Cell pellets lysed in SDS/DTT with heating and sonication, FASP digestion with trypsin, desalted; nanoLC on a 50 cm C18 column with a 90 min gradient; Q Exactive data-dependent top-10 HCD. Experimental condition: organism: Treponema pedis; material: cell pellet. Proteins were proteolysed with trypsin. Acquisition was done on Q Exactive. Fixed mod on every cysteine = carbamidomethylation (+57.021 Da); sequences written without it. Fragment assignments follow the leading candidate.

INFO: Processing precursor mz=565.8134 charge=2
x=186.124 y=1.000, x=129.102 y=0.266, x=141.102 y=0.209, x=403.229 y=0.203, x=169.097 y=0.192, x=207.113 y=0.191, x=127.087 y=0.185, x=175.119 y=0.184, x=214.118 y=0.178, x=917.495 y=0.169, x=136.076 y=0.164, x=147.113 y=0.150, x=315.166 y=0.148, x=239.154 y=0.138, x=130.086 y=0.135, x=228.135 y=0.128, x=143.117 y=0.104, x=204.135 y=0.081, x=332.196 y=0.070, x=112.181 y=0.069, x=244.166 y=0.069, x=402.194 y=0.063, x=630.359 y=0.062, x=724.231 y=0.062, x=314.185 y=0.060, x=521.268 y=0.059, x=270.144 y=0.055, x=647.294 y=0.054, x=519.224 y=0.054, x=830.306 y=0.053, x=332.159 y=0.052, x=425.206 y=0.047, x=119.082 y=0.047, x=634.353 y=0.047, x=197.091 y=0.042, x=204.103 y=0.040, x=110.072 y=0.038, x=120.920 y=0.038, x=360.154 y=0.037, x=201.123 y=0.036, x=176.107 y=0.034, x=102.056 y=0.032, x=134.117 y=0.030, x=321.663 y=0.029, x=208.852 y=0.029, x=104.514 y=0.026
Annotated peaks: 129.10 y1-H2O | 130.09 y1-NH3 | 147.11 y1 | 186.12 a2 | 197.09 b2-NH3 | 201.12 internal-SI | 204.14 y2 | 214.12 b2 | 228.14 internal-IN | 314.19 y3-H2O | 315.17 y3-NH3 | 332.20 y3 | 402.19 internal-SSIN | 403.23 y4 | 630.36 y6 | 917.50 y9
Interpretation: NVSSINIAQGK [0.99]
Modified residues: none
Monoisotopic mass: 1129.6091 Da
Error: +2.7 ppm
Cleavages seen: 6 of 10
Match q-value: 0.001
Order not shown by the fragments: N1-V2, S3-I5, N6-I7